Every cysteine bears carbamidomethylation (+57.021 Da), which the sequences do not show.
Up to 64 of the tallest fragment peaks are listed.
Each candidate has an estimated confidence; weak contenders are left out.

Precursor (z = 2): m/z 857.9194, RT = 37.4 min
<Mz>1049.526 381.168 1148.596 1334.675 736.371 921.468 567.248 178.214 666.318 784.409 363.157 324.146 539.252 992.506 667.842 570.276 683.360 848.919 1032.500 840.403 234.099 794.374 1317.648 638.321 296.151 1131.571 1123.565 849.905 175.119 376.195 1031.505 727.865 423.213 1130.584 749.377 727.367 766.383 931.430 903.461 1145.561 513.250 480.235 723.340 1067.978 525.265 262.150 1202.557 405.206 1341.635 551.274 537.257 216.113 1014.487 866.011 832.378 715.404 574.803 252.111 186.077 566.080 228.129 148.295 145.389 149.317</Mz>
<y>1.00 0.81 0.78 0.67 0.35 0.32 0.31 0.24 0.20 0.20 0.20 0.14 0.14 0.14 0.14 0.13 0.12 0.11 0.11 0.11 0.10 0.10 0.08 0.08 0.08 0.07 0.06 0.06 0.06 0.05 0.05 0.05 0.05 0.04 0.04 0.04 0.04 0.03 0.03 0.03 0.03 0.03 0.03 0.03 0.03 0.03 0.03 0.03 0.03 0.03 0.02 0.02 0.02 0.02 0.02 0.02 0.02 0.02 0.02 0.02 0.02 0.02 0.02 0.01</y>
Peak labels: y1 +R (175.119); y2 +S (262.150); y3 +N (376.195); y4 +H (513.250); y5 +G (570.276); y6 +L (683.360); y7 +T (784.409); y8 +H (921.468); y9 +A (992.506); y10 +G (1049.526); y10^2 (525.265); y11 +V (1148.596); y11^2 (574.803); y12 +W (1334.675); y12^2 (667.842); y13^2 +H (736.371); b3 +GWH (381.168); b4 +W (567.248); b5 +V (666.318); b6 +G (723.340); b7 +A (794.374); b8 +H (931.430); b10 +TL (1145.561); y8-H2O (903.461); y11-H2O (1130.584); y11-NH3 (1131.571); y12-NH3 (1317.648); y13-H2O^2 (727.367); y13-NH3^2 (727.865); b3-H2O (363.157); a2 (216.113); a4 (539.252); a5 (638.321); a7 (766.383); precursor-H2O^2 (848.919); internal-HN (252.111); internal-WH-CO (296.151); internal-WH (324.146); internal-HWV (423.213); internal-HWVG (480.235)
Sequence: GWHWVGAHTLGHNSR - 99%
PTMs: none; Theoretical neutral mass: 1713.8237 Da; Matched intensity: 86%; Backbone bonds with an ion: 13 of 14; Observed mass: 1713.824 Da; Residues whose order the peaks leave open: G1-W2

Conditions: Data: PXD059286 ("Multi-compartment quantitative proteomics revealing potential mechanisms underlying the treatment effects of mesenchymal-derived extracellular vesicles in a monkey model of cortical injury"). Sample species: Macaca mulatta. Sample conditions: material: depleted plasma; health: cortical injury of primary motor cortex; time: 14 days after injury (before second infusion). The protease used was trypsin. How were the spectra acquired? On Orbitrap Fusion Lumos, using HCD.